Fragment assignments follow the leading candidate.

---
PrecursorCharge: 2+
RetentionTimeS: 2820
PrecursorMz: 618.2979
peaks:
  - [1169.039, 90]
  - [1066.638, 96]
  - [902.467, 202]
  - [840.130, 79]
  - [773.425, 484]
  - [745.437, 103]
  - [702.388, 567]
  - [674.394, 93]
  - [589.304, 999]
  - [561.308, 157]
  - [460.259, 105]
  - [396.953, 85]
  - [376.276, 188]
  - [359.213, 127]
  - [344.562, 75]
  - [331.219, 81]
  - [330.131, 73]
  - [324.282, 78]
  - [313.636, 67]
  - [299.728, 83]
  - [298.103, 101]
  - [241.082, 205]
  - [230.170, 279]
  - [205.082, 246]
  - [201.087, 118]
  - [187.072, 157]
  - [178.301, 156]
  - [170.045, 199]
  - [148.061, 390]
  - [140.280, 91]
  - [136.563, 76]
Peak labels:
m/z 148.061: y(1)+ +E
m/z 205.082: y(2)+ +G
m/z 359.213: b(1)+ +[TMT6plex]-E
m/z 460.259: b(2)+ +T
m/z 589.304: b(3)+ +E
m/z 702.388: b(4)+ +L
m/z 773.425: b(5)+ +A
m/z 902.467: b(6)+ +E
m/z 187.072: y(2)-H2O+
m/z 331.219: a(1)+
m/z 561.308: a(3)+
m/z 674.394: a(4)+
m/z 201.087: AE internal
m/z 330.131: AEE internal
m/z 230.170: cleaved tag
Likeliest peptide: [TMT6plex]-ETELAEEGE - firm
PTMs: a TMT 6/10/11-plex tag on the N-terminus
Chemical formula: C48[13C]4H83N10[15N]O23
Precursor error: +3.6 ppm
Intensity explained: 70%
Protein's organism: Mus musculus
Termini: one end was not made by the enzyme
Order not fixed by the main ion series: none

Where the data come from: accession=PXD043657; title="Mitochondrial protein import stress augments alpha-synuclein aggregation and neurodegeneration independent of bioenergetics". This sample is of Mus musculus origin. Recorded for this sample: material: spinal cord, Triton X-100 insoluble fraction; extract: 0.5% Triton X-100 insoluble fraction. Protease: trypsin. The instrument was Orbitrap Fusion Lumos.